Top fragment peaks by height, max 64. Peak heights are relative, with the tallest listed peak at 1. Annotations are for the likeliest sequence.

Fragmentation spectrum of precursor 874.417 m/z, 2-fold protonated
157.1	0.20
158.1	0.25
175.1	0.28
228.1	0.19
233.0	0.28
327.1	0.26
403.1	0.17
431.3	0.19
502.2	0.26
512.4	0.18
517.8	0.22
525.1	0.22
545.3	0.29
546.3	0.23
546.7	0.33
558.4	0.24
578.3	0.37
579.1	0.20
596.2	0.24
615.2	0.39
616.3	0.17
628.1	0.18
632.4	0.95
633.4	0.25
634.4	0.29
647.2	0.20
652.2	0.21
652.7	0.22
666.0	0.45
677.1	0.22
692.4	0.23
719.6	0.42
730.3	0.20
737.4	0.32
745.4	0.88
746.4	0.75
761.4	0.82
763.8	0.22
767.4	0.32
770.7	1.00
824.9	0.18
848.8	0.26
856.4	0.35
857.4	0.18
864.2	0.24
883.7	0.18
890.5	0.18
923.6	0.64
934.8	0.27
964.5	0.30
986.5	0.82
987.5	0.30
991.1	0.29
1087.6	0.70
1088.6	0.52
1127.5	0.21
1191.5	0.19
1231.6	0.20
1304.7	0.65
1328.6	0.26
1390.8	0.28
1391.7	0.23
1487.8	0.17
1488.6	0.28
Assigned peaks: 175.1 [y1] | 431.3 [y3] | 545.3 [y4] | 632.4 [y5] | 745.4 [y6] | 986.5 [y8] | 1087.6 [y9] | 1390.8 [y12] | 1487.8 [y13] | 157.1 [y1-H2O] | 158.1 [y1-NH3] | 233.0 [a2] | 633.4 [y5 isotope] | 987.5 [y8 isotope] | 1088.6 [y9 isotope] | 1391.7 [y12 isotope]
Assignment: MEPSSETIQLSNQQR - firm, 99%
Matched intensity: 31% | Bond coverage: 9 of 14 | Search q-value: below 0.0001 | Protein: Beta-ketoacyl synthase (Tery_3822, Q10Y08) | Location: 1-15 | Species: Trichodesmium erythraeum | Measured neutral mass: 1746.819 Da

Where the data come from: The biological source of the sample is Trichodesmium erythraeum IMS101. The proteins had been digested by trypsin. The spectra were recorded on Orbitrap Fusion. The fragment scans are low resolution (about ±0.5 m/z).